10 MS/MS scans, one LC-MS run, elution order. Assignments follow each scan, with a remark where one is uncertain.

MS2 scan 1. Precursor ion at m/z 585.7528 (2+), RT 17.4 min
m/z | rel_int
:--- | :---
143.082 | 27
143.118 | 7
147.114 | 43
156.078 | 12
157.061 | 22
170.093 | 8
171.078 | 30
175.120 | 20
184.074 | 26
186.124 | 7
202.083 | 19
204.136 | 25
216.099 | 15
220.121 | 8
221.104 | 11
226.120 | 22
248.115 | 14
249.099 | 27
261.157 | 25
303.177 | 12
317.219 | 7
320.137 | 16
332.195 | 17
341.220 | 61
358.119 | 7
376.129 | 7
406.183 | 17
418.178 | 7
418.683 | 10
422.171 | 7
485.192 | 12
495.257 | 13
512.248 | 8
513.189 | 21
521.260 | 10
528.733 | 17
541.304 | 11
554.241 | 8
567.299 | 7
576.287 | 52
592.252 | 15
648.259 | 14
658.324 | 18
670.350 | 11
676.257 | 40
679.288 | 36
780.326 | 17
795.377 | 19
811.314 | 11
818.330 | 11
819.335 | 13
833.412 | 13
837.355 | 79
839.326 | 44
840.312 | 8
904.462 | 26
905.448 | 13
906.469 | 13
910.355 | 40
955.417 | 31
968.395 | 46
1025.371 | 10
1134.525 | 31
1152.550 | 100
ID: (cam)-GTC(cam)HYYANK
Chance of being right: 85%
Competing matches: none found
Explained intensity: 28%
Peak assignments: 147.114 -> y1 | 261.157 -> y2 | 332.195 -> y3 | 495.257 -> y4 | 658.324 -> y5 | 795.377 -> y6 | 955.417 -> y7 | 528.733 -> y8++ | 216.099 -> b2 | 376.129 -> b3 | 513.189 -> b4 | 676.257 -> b5 | 839.326 -> b6 | 910.355 -> b7 | 358.119 -> b3-H2O | 485.192 -> a4 | 648.259 -> a5

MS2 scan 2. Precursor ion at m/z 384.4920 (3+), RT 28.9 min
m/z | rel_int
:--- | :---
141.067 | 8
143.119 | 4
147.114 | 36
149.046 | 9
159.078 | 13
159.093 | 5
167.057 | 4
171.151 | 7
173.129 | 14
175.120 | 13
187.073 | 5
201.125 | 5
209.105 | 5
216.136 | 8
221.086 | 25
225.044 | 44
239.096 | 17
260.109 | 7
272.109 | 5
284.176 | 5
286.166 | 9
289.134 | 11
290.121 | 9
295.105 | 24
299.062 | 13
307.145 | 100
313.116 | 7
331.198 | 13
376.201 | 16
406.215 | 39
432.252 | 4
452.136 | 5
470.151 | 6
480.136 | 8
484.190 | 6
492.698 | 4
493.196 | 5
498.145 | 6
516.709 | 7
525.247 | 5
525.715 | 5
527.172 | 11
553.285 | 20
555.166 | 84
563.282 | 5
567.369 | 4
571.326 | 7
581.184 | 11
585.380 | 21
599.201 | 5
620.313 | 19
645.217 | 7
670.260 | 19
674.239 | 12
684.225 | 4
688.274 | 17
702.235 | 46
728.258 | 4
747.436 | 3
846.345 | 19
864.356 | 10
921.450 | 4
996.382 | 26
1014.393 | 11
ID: TGESAEFVC(cam)K with an aluminium ion in place of three protons (+23.958 Da); the site is not settled
Chance of being right: 90%
Competing matches: none found
Peak assignments: 147.114 -> y1 | 307.145 -> y2 | 406.215 -> y3 | 553.285 -> y4 | 864.356 -> y7 | 525.715 -> y9++ | 159.078 -> b2 | 289.134 -> y2-H2O | 290.121 -> y2-NH3 | 688.274 -> y5-H2O | 846.345 -> y7-H2O | 516.709 -> y9-H2O++ | 141.067 -> b2-H2O | 581.184 -> b6-H2O | 728.258 -> b7-H2O

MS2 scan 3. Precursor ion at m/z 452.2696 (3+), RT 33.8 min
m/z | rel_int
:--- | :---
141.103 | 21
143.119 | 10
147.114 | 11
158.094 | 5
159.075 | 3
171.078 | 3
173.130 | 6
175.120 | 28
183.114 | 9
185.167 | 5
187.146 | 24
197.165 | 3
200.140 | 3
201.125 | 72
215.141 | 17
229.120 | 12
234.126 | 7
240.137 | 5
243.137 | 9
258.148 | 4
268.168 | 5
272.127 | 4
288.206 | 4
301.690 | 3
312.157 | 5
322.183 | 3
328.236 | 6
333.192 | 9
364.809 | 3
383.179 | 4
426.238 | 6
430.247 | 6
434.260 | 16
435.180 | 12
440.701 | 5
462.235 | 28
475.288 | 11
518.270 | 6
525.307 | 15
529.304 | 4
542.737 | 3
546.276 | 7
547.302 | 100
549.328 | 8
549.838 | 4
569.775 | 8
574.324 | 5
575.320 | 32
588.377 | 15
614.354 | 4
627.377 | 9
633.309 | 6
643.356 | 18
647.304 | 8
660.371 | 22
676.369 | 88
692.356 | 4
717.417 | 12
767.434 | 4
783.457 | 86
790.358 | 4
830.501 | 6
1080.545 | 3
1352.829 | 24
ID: KEPAVLELEGK(me)K
Chance of being right: 35%
Competing matches: none found
Peak assignments: 147.114 -> y1 | 475.288 -> y4 | 588.377 -> y5 | 717.417 -> y6 | 830.501 -> y7 | 549.328 -> y10++ | 258.148 -> b2 | 426.238 -> b4 | 525.307 -> b5 | 767.434 -> b7 | 328.236 -> y3-H2O | 240.137 -> b2-H2O

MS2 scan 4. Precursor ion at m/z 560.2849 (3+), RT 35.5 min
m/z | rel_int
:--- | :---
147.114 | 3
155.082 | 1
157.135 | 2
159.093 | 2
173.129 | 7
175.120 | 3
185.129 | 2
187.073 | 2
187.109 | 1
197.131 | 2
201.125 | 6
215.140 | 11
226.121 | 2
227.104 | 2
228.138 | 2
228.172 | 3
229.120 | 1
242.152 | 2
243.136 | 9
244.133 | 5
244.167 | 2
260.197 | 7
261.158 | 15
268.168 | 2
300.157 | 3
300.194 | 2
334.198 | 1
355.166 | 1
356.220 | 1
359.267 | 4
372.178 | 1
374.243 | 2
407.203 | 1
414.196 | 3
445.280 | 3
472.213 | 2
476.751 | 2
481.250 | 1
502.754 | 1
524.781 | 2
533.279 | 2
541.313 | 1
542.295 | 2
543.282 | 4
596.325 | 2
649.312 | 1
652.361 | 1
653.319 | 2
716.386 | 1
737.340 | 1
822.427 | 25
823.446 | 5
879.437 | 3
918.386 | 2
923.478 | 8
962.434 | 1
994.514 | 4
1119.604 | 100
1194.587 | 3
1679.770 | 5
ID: LELEEAATPEGH(cam)AVR
Chance of being right: 70%
Competing matches: none found
Peak assignments: 175.120 -> y1 | 596.325 -> y5 | 822.427 -> y7 | 923.478 -> y8 | 994.514 -> y9 | 533.279 -> y10++ | 1194.587 -> y11 | 243.136 -> b2 | 356.220 -> b3 | 653.319 -> y12-H2O++ | 215.140 -> a2 | 226.121 -> AAT-H2O internal | 244.133 -> AAT internal | 372.178 -> ELE internal

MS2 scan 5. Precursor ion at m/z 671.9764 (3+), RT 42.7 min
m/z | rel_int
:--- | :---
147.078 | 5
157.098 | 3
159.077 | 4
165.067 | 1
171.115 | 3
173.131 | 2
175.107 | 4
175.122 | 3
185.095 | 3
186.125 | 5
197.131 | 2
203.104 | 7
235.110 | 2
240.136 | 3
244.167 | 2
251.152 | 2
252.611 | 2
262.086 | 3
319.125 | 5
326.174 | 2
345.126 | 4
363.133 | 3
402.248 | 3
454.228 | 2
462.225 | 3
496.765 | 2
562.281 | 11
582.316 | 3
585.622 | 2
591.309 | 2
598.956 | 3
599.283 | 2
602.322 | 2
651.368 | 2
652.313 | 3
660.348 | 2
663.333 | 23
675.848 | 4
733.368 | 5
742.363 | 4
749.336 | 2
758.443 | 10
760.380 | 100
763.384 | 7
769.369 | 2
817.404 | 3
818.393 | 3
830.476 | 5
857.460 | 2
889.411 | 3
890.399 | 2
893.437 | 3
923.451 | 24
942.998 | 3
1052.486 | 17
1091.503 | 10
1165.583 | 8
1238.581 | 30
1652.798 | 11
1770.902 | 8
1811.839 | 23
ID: TTC(cam)WDGKLEYPTC(cam)AK(fo)R
Chance of being right: 90%
Competing matches: none found
Explained intensity: 65%
Peak assignments: 175.122 -> y1 | 402.248 -> y3 | 562.281 -> y4 | 663.333 -> y5 | 760.380 -> y6 | 923.451 -> y7 | 462.225 -> y7++ | 1052.486 -> y8 | 1165.583 -> y9 | 675.848 -> y11++ | 733.368 -> y12++ | 1811.839 -> y14 | 203.104 -> b2 | 363.133 -> b3 | 1091.503 -> b9 | 742.363 -> y6-H2O | 817.404 -> y13-H2O++ | 185.095 -> b2-H2O | 345.126 -> b3-H2O | 175.107 -> a2 | 186.125 -> GK internal | 262.086 -> TC(cam) internal

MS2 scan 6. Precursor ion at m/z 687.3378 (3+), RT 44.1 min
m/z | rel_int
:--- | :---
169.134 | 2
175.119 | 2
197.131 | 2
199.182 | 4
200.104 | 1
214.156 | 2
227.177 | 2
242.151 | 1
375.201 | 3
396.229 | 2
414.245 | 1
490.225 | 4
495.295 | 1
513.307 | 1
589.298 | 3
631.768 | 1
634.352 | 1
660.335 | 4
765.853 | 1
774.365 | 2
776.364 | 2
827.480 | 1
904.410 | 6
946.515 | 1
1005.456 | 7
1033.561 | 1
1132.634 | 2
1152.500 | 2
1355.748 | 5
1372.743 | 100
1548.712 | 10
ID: LLQGTPVAQM(ox)TEDAVDAER
Chance of being right: 90%
Competing matches: LLQGTP(ox)VAQMTEDAVDAER - 10%
The fragments leave the site open.
Explained intensity: 26%
Peak assignments (best match): 175.119 -> y1 | 375.201 -> y3 | 490.225 -> y4 | 589.298 -> y5 | 660.335 -> y6 | 904.410 -> y8 | 1005.456 -> y9 | 1152.500 -> y10 | 774.365 -> y14++ | 227.177 -> b2 | 513.307 -> b5 | 631.768 -> y11-H2O++ | 765.853 -> y14-NH3++ | 495.295 -> b5-H2O | 199.182 -> a2 | 396.229 -> PVAQ internal

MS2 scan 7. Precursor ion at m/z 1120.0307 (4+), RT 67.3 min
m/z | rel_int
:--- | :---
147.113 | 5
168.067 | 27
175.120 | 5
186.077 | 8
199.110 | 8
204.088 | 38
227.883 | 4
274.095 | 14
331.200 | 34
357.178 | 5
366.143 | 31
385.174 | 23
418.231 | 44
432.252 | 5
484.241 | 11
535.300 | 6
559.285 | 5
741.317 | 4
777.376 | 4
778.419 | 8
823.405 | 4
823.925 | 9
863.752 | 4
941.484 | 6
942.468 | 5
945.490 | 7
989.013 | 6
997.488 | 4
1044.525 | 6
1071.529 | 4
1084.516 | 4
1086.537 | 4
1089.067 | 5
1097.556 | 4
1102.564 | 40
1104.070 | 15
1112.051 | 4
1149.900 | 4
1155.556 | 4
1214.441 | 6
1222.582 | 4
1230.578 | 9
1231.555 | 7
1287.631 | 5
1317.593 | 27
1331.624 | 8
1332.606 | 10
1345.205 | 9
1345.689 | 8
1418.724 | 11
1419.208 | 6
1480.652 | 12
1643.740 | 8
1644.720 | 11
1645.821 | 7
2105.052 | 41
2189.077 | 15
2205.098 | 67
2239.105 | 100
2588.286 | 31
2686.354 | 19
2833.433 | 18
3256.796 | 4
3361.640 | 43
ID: INHGILYDEEK(ac)YKPFSQVPTGEVFYYSC(cam)EYNFVSPSK
Chance of being right: 20%
Competing matches: INHGILYDEEKYK(ac)PFSQVPTGEVFYYSC(cam)EYNFVSPSK - 15%
The fragments leave the site open.
Peak assignments (best match): 147.113 -> y1 | 331.200 -> y3 | 418.231 -> y4 | 778.419 -> y7 | 941.484 -> y8 | 1230.578 -> y10 | 1317.593 -> y11 | 1480.652 -> y12 | 1643.740 -> y13 | 535.300 -> b5 | 1645.821 -> b13 | 823.405 -> b13++ | 945.490 -> b15++ | 989.013 -> b16++ | 2105.052 -> b17 | 1102.564 -> b18++ | 2588.286 -> b22 | 1044.525 -> b17-NH3++ | 385.174 -> PTGE internal | 484.241 -> PTGEV internal

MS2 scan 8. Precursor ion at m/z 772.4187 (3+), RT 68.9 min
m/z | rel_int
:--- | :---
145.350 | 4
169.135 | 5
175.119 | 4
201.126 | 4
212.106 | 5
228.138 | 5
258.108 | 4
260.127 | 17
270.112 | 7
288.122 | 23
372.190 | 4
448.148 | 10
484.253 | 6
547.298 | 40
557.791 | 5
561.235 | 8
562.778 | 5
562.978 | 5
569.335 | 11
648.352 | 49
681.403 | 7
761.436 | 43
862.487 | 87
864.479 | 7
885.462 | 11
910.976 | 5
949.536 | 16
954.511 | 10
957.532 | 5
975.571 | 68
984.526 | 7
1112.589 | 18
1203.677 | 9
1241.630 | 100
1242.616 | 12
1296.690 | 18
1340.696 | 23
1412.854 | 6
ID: (cam)-TEC(cam)IKPVVQEVLTITPFQR
Chance of being right: 65%
Competing matches: TE(cam)C(cam)IKPVVQEVLTITPFQR - 5%
The fragments leave the site open.
Peak assignments (best match): 175.119 -> y1 | 547.298 -> y4 | 648.352 -> y5 | 761.436 -> y6 | 862.487 -> y7 | 975.571 -> y8 | 1203.677 -> y10 | 288.122 -> b2 | 448.148 -> b3 | 561.235 -> b4 | 885.462 -> b7 | 984.526 -> b8 | 1112.589 -> b9 | 1241.630 -> b10 | 1340.696 -> b11 | 270.112 -> b2-H2O | 484.253 -> b8-NH3++ | 260.127 -> a2 | 228.138 -> VQ internal | 258.108 -> QE internal

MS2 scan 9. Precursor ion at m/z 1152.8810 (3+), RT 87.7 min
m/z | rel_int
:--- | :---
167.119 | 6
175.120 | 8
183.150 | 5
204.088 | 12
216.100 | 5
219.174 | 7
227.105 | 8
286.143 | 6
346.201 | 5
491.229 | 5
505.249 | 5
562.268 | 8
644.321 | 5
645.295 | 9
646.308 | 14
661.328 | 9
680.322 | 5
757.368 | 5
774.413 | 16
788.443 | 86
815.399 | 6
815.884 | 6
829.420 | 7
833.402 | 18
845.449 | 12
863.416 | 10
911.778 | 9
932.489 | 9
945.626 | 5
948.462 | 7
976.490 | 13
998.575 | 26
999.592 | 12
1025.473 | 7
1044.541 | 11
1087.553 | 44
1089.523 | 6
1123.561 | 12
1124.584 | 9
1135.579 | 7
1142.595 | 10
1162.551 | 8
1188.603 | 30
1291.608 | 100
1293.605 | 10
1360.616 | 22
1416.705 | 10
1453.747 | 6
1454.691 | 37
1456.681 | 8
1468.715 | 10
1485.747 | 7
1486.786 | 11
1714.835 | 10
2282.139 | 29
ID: NTFQAVLASSDSSSYAIFLYPEDGLQFHTTF
Chance of being right: 90%
Competing matches: none found
Explained intensity: 31%
Peak assignments: 505.249 -> y4 | 1291.608 -> y11 | 646.308 -> y11++ | 1454.691 -> y12 | 1714.835 -> y14 | 216.100 -> b2 | 491.229 -> b4 | 562.268 -> b5 | 661.328 -> b6 | 774.413 -> b7 | 845.449 -> b8 | 932.489 -> b9 | 644.321 -> b6-NH3 | 286.143 -> DGL internal

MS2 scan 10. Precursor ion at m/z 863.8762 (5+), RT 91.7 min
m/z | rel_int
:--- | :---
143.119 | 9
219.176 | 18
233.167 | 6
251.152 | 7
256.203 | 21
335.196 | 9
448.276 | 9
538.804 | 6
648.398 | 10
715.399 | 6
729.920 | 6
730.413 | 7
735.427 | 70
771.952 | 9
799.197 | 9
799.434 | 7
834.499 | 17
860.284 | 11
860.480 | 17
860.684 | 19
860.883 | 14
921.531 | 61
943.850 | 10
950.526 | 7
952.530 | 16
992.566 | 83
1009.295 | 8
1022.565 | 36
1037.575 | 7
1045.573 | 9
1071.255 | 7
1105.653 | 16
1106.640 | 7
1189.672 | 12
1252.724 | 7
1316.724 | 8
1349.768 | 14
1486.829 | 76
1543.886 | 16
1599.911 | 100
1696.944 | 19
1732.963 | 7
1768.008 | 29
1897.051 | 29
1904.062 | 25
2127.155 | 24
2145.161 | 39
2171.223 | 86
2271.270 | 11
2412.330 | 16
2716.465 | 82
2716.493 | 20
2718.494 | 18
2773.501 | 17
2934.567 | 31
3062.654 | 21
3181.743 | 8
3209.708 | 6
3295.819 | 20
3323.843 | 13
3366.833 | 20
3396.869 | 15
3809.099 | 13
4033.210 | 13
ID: (cam)-LLSHC(cam)LLVTLAAHLPAEFTPAVHASLDKFLASVSTVLTSK
Chance of being right: 35%
Competing matches: none found
Peak assignments: 335.196 -> y3 | 448.276 -> y4 | 648.398 -> y6 | 735.427 -> y7 | 834.499 -> y8 | 921.531 -> y9 | 992.566 -> y10 | 1105.653 -> y11 | 1252.724 -> y12 | 1904.062 -> y18 | 952.530 -> y18++ | 1037.575 -> y20++ | 2171.223 -> y21 | 2716.465 -> y26 | 943.850 -> y27+++ | 1349.768 -> b12 | 1486.829 -> b13 | 1599.911 -> b14 | 1768.008 -> b16 | 1897.051 -> b17 | 1022.565 -> b18++ | 2145.161 -> b19 | 2412.330 -> b22 | 3323.843 -> b30 | 538.804 -> b9-H2O++ | 1189.672 -> b10-H2O | 2127.155 -> b19-H2O | 143.119 -> a1 | 256.203 -> a2 | 3295.819 -> a30 | 860.284 -> p-H2O^5 | 860.480 -> p-NH3^5 | 251.152 -> HL internal | 860.684 -> p-NH3^5 isotope | 860.883 -> p-NH3^5 2nd isotope

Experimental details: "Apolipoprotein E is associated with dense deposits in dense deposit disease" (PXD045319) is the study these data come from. The sample comes from Homo sapiens. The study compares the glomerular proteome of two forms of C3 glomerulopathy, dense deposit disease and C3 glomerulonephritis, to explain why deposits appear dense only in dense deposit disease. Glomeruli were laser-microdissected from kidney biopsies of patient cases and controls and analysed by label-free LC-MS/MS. Conditions of this sample: material: laser-microdissected glomeruli (FFPE kidney biopsy); clinical group: C3 glomerulonephritis. Enzyme used for proteolysis: trypsin.